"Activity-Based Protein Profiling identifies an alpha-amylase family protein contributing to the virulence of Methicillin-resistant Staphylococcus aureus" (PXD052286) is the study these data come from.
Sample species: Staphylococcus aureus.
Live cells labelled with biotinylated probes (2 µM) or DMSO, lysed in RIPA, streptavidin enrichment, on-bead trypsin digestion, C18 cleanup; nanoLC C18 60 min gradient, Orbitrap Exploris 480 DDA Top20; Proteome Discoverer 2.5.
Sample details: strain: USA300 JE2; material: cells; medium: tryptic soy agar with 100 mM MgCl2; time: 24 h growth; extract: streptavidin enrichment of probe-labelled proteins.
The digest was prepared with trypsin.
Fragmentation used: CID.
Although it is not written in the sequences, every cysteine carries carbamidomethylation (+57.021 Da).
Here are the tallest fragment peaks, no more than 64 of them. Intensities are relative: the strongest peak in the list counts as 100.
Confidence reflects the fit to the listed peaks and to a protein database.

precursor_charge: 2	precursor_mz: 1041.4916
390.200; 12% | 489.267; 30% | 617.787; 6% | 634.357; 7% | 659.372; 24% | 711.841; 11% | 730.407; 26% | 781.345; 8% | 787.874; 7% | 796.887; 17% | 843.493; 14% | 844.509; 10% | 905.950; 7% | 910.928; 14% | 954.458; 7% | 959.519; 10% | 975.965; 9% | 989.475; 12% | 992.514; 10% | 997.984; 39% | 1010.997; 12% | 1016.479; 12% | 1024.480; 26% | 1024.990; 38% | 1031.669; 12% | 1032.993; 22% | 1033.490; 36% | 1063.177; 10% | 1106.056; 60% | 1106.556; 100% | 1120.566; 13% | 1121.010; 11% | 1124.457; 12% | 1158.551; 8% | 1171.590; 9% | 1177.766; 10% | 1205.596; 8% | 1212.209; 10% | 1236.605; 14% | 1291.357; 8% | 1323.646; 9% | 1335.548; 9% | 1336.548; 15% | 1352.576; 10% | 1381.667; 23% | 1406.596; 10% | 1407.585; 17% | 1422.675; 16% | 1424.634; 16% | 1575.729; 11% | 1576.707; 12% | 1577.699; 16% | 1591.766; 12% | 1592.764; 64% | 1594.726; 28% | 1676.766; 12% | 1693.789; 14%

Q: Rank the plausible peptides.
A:
* YVNNPNGSYDDIAGIVNEK - 0.99

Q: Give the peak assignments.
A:
390.200: y3
489.267: y4
659.372: y6
730.407: y7
787.874: y15-NH3²⁺
843.493: y8
1032.993: p-NH3²⁺
1033.490: p-NH3²⁺ 13C
1124.457: b10
1236.605: y11
1323.646: y12
1335.548: b12-NH3
1352.576: b12
1406.596: b13-NH3
1575.729: b15-H2O
1576.707: b15-NH3
1577.699: b15-NH3 13C
1591.766: y15

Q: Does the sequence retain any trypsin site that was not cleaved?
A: It has none.